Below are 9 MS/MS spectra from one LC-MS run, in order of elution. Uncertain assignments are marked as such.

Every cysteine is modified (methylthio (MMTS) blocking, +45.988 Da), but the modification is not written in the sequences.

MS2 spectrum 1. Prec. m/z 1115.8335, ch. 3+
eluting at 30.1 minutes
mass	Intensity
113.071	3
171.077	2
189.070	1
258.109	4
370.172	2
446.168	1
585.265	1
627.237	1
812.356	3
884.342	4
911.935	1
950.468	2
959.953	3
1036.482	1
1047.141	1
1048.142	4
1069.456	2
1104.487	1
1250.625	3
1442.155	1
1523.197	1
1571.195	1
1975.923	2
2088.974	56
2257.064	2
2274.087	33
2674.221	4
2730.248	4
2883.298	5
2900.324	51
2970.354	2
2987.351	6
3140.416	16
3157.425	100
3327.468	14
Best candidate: GMP[Oxidation]GSP[Oxidation]GGP[Oxidation]GNDGKP[Oxidation]GP[Oxidation]PGSQGESGRP[Oxidation]GP[Oxidation]PGPSGPR (unlikely); else GM[Oxidation]PGSP[Oxidation]GGP[Oxidation]GNDGKP[Oxidation]GPP[Oxidation]GSQGESGRP[Oxidation]GP[Oxidation]PGPSGPR (unlikely); else GM[Oxidation]PGSP[Oxidation]GGP[Oxidation]GNDGKP[Oxidation]GP[Oxidation]PGSQGESGRP[Oxidation]GPP[Oxidation]GPSGPR (unlikely)
Same sequence; the site is what is uncertain.
Fragment matches for the first candidate: y10 (950.47); y13 (1250.63); y20++ (959.95); y21 (1975.92); y22 (2088.97); y24 (2274.09); y29 (2730.25); y31 (2900.32); y32 (2987.35); y34 (3157.43); b2 (189.07); b5 (446.17); y22-NH3++ (1036.48); y24-NH3 (2257.06); y31-NH3 (2883.30); y31-NH3++ (1442.16); y34-NH3 (3140.42); internal P[Oxidation]G (171.08); internal P[Oxidation]GS (258.11); internal PGSQ (370.17); internal P[Oxidation]GNDGK (585.27)

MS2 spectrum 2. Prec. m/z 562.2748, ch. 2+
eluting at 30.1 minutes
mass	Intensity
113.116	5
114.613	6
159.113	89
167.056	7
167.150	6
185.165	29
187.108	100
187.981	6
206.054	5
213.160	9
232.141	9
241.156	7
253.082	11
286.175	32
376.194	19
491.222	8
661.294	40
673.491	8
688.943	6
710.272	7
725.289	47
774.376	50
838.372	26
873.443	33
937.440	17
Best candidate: SVVLSM[Oxidation]DNSR (confident)
Fragment matches: y3 (376.19); y4 (491.22); y6 (725.29); y7 (838.37); y8 (937.44); b2 (187.11); b3 (286.18); y6-CH4SO (661.29); y7-CH4SO (774.38); y8-CH4SO (873.44); a2 (159.11); internal VL-CO (185.17); internal VL (213.16)

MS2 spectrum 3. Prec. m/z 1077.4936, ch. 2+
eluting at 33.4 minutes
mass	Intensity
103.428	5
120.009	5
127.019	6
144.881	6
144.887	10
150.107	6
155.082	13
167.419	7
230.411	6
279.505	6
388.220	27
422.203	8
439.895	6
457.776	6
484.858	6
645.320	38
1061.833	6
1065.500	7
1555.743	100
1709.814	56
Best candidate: GSDGQPGPP[Oxidation]GPP[Oxidation]GTAGFP[Oxidation]GSP[Oxidation]GAK (unlikely)
Fragment matches: y4 (388.22); y7 (645.32); y17 (1555.74); y19 (1709.81); internal PG (155.08); internal PGPP[Oxidation]G (422.20)

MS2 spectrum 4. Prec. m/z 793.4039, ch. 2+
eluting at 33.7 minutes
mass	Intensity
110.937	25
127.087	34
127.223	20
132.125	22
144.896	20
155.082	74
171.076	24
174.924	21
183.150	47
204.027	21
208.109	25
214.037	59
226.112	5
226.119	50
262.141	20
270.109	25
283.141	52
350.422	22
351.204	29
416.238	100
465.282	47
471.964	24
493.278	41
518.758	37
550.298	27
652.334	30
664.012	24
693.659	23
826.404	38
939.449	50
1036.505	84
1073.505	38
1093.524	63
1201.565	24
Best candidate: GPAGPIGPP[Oxidation]GPAGQPGDK (unlikely); else GPAGPIGPPGPAGQP[Oxidation]GDK (unlikely)
Same sequence; the site is what is uncertain.
Fragment matches for the first candidate: y2 (262.14); y9 (826.40); y10 (939.45); y11 (1036.51); y11++ (518.76); y12 (1093.52); y14++ (652.33); b2 (155.08); b3 (226.12); b4 (283.14); b6 (493.28); b7 (550.30); b3-H2O (208.11); a2 (127.09); a6 (465.28); internal P[Oxidation]G (171.08); internal PGD (270.11)

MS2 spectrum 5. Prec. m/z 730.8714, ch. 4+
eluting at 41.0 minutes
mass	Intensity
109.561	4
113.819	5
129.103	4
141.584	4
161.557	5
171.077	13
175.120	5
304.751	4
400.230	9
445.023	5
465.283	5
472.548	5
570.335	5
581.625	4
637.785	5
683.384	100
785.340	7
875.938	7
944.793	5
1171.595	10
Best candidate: GP[Oxidation]AGPIGPPGPAGQP[Oxidation]GDKGEGGSPGLP[Oxidation]GIAGPR (unlikely); else GP[Oxidation]AGPIGPPGPAGQPGDKGEGGSP[Oxidation]GLP[Oxidation]GIAGPR (unlikely); else GPAGPIGPP[Oxidation]GPAGQP[Oxidation]GDKGEGGSPGLP[Oxidation]GIAGPR (unlikely); else GPAGPIGPP[Oxidation]GPAGQPGDKGEGGSP[Oxidation]GLP[Oxidation]GIAGPR (unlikely)
Same sequence; the site is what is uncertain.
Fragment matches for the first candidate: y1 (175.12); y4 (400.23); y6 (570.34); y7 (683.38); y19++ (875.94); b2 (171.08)

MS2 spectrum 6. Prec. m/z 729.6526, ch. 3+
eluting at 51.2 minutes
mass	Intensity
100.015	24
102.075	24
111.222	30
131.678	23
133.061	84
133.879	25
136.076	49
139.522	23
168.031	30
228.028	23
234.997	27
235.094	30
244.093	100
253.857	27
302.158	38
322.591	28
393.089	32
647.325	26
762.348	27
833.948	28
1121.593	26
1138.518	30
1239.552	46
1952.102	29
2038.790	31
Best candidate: DQCIVDDITYNVN[Deamidated]DTFHK (probable)
Fragment matches: y5 (647.33); y6 (762.35); y9 (1138.52); y10 (1239.55); b2 (244.09); b3 (393.09); imm(Y) (136.08)

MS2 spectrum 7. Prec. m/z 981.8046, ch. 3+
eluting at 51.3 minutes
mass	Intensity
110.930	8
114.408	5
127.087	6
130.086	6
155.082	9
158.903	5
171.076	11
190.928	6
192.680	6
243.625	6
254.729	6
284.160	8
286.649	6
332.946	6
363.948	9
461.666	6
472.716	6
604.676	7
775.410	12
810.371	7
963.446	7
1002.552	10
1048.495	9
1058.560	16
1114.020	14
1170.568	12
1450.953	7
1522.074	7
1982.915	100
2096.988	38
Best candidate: LENNMLMLPSVRPEDAGTYVCTATNR selected as M+2 (possible)
Fragment matches: y7 (810.37); y18 (1982.92); y19++ (1048.50); y20++ (1114.02); y21++ (1170.57); internal PSV (284.16)

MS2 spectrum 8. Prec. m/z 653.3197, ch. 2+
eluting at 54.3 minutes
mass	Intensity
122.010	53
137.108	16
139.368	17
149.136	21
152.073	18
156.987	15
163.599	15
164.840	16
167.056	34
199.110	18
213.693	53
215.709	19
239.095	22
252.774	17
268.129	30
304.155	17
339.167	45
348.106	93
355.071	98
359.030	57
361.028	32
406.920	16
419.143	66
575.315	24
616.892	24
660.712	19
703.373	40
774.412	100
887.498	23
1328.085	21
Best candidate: [Formyl]-GLCAIAQAESLR (probable)
Fragment matches: y5 (575.32); y6 (703.37); y7 (774.41); y8 (887.50); b2 (199.11); b3 (348.11); b4 (419.14)

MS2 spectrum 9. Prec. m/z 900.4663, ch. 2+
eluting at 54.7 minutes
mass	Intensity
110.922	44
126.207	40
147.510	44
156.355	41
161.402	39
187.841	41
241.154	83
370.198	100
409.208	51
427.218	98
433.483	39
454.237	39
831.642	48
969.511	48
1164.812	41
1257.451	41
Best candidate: [Formyl]-VLEGLQYPFAVTSYGK (possible)
Fragment matches: y4 (454.24); y9 (969.51); b2 (241.15); b3 (370.20); b4 (427.22); b4-H2O (409.21)

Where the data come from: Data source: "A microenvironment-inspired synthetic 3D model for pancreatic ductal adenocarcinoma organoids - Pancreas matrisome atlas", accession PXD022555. Sample origin: Mus musculus. Conditions of this sample: strain: C57BL/6; material: pancreas; health: normal; extract: extracellular matrix proteins. Enzymatic digestion was performed using trypsin. The measurements were made on Q Exactive HF-X.